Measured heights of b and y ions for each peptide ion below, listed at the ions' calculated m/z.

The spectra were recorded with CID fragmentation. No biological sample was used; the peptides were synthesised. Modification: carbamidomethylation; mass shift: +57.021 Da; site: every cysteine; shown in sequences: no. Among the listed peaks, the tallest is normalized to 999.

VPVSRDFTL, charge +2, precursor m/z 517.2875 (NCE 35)
197.128, 63 = b2
233.150, 43 = y2
270.169, 1 = b5++
296.197, 26 = b3
326.177, 1 = y5++
327.682, 3 = b6++
369.693, 1 = y6++
380.218, 18 = y3
383.229, 5 = b4
401.216, 12 = b7++
419.227, 38 = y7++
451.740, 120 = b8++
467.753, 999 = y8++
539.330, 15 = b5
651.346, 21 = y5
654.357, 25 = b6
738.378, 174 = y6
801.425, 76 = b7
837.446, 209 = y7
902.473, 49 = b8
934.499, 80 = y8

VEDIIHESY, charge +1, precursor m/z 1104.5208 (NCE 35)
344.145, 15 = b3
398.156, 4 = y3
457.229, 27 = b4
535.215, 366 = y4
570.313, 42 = b5
648.299, 126 = y5
707.372, 376 = b6
761.383, 96 = y6
836.415, 999 = b7
876.410, 110 = y7
923.447, 558 = b8
1005.452, 12 = y8

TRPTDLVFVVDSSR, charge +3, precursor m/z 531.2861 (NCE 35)
175.095, 20 = y3++
175.119, 20 = y1
178.108, 1 = b3++
232.609, 2 = y4++
258.156, 8 = b2
262.151, 82 = y2
282.143, 19 = y5++
286.145, 4 = b5++
331.677, 116 = y6++
342.687, 27 = b6++
349.183, 155 = y3
355.209, 4 = b3
392.222, 340 = b7++
405.211, 476 = y7++
454.745, 42 = y8++
456.257, 4 = b4
464.210, 474 = y4
465.756, 435 = b8++
511.287, 10 = y9++
515.290, 999 = b9++
563.278, 791 = y5
564.824, 638 = b10++
568.801, 8 = y10++
571.283, 12 = b5
619.325, 4 = y11++
622.338, 325 = b11++
662.347, 257 = y6
665.854, 230 = b12++
667.851, 11 = y12++
684.367, 115 = b6
709.370, 67 = b13++
745.902, 6 = y13++
783.436, 398 = b7
809.415, 226 = y7
908.484, 4 = y8
930.504, 134 = b8
1021.568, 1 = y9
1029.573, 40 = b9
1128.641, 1 = b10